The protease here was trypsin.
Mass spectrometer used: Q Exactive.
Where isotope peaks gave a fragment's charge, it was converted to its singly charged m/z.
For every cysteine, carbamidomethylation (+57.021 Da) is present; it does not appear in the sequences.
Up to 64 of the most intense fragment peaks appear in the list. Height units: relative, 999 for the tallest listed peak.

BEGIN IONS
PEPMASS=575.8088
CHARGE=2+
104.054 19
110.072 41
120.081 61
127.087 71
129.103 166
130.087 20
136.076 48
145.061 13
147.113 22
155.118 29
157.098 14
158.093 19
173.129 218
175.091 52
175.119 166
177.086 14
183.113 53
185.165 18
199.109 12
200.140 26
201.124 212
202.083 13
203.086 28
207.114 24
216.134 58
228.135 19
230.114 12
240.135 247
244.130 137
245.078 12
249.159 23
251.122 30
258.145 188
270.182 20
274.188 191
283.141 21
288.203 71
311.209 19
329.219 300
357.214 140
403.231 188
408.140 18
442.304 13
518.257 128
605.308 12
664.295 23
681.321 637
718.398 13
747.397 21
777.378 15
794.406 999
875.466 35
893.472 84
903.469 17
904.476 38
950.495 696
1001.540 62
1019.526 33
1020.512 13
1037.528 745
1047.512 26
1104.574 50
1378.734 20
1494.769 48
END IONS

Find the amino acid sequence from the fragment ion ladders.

Precursor (2+) at m/z 575.8088: neutral mass 1149.603 Da.

y series, C-terminal residue first, counted from water plus a proton (19.018):
y1 175.119: +156.101 = R
y2 274.188: +99.069 = V
y3 403.231: +129.043 = E
y4 518.257: +115.026 = D
y5 681.321: +163.064 = Y
y6 794.406: +113.085 = L/I
y7 893.472: +99.066 = V
y8 950.495: +57.023 = G
y9 1037.528: +87.033 = S
Beyond the last y ion, up to the whole peptide (MH+): 113.08 = L/I

The b ions, taken from the N-terminus, build up from a proton (1.007):
b2 201.124: +200.117 = possibly L/I + S, or T + V (order not shown)
b3 258.145: +57.021 = G
b4 357.214: +99.069 = V

ISGVIYDEVR matches; calculated mass 1149.603 Da. The steps do not tell L from I, so the letters chosen there are not shown by the ladders.

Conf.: confident
Fragment ions: 175.119 is y1, 274.188 is y2, 403.231 is y3, 518.257 is y4, 681.321 is y5, 794.406 is y6, 893.472 is y7, 950.495 is y8, 1037.528 is y9, 201.124 is b2, 258.145 is b3, 357.214 is b4, 158.093 is y1-NH3, 664.295 is y5-NH3, 777.378 is y6-NH3, 875.466 is y7-H2O, 1019.526 is y9-H2O, 183.113 is b2-H2O, 240.135 is b3-H2O, 173.129 is a2, 329.219 is a4, 129.103 is int(GV-CO), 145.061 is int(SG), 157.098 is int(GV), 244.130 is int(SGV), 245.078 is int(DE), 270.182 is int(GVI), 408.140 is int(YDE), 136.076 is immonium Y